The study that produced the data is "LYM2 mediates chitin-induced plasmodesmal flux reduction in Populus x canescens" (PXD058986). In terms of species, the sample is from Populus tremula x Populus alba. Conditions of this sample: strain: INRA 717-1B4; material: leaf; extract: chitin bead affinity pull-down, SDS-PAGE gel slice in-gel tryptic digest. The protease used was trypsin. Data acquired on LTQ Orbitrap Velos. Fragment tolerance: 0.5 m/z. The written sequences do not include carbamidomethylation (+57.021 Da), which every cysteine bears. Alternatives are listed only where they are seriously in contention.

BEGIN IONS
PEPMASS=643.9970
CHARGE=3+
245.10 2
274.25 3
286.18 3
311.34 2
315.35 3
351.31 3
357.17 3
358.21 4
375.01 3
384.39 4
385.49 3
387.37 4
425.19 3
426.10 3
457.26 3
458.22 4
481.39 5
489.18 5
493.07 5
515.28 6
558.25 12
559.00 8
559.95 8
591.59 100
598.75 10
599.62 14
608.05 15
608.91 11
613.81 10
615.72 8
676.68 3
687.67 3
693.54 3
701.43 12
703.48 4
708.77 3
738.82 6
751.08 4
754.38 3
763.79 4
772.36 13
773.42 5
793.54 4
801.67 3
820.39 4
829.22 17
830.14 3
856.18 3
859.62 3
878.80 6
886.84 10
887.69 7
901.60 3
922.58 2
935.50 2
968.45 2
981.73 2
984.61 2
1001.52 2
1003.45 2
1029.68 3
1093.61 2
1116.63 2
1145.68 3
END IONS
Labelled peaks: 274.25 -> y2, 387.37 -> y3, 598.75 -> y11-H2O++, 599.62 -> y11-NH3++, 608.05 -> y11++, 615.72 -> b11++, 701.43 -> y6, 754.38 -> y7-H2O, 772.36 -> y7 or b14++, 793.54 -> y14++, 829.22 -> b15++, 901.60 -> y8
Candidates:
- SEKEIEEALEAGEQLVR [99%]
Modified residues: none; Elemental formula: C81H136N22O32; Monoisotopic mass: 1928.9691 Da; Mass error: +0.0 ppm; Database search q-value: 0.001; Residues the ladder does not order: S1-K3, E4-E6, E7-L9, E10-A11, G12-Q14, V16-R17